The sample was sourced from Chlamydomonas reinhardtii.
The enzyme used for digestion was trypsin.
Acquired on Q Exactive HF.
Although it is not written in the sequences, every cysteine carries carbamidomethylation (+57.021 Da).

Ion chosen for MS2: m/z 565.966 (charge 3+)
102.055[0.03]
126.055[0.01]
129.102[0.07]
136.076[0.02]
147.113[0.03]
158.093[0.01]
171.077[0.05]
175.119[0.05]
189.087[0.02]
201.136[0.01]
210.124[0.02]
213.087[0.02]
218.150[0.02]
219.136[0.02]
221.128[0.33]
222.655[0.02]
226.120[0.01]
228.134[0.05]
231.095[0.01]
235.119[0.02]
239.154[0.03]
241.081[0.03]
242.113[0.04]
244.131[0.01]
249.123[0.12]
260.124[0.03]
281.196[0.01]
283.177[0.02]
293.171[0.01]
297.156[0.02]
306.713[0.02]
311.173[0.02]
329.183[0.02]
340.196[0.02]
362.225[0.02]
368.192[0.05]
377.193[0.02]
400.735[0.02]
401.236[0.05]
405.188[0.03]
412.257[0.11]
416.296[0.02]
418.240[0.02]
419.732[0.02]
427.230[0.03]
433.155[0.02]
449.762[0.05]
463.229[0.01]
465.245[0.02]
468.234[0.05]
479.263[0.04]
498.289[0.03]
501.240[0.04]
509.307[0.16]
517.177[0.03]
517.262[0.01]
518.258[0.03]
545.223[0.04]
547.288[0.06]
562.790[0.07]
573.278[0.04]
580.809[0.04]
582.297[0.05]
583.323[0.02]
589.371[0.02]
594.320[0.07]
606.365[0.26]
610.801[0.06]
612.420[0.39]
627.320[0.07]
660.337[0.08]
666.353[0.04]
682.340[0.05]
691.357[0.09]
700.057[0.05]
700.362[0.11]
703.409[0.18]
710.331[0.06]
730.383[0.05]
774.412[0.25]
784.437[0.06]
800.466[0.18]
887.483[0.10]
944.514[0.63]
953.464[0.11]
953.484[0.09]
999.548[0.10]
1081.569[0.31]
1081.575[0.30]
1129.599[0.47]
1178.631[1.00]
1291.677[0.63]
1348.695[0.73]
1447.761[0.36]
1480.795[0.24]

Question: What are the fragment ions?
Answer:
ion	m/z
imm. E	102.055
y1-H2O	129.102
y1	147.113
internal GP[Oxidation]	171.077
a2	221.128
internal QV	228.134
internal PH	235.119
y2-H2O	244.131
b2	249.123
internal GP[Oxidation]PH	405.188
y3	418.240
b10-NH3²⁺	517.262
b5	518.258
y4	547.288
y10-H2O²⁺	580.809
y6	774.412
y7	887.483
y8	944.514
y9	1081.575
y10	1178.631
y11	1291.677
y12	1348.695
y13	1447.761

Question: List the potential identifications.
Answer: TFVGP[Oxidation]PHGIQVERDK (confidence 85%) / other (confidence 15%)

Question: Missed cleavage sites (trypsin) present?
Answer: The number of missed sites is 1: after R13.

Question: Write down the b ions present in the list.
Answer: b2 and b5.

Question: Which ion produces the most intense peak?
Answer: What appears at m/z 1178.631 is y10, namely the last 10 residues (PHGIQVERDK), charge 1+.